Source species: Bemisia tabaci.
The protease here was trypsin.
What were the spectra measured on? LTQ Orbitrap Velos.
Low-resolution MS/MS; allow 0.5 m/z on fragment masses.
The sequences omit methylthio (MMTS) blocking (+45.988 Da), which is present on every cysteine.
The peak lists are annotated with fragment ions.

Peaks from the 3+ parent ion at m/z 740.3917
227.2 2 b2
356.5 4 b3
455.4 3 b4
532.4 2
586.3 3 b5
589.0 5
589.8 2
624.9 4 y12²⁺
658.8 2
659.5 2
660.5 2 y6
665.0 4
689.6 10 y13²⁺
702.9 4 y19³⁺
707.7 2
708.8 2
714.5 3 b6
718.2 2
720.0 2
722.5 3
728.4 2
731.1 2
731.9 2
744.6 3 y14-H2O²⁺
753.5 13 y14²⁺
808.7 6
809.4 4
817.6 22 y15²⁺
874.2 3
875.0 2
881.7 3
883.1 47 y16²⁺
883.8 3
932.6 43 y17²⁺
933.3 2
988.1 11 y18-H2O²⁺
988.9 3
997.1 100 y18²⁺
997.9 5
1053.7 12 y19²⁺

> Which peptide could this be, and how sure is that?
ILEVMQQEANSTSKGEITLK
Assignment confidence: 0.99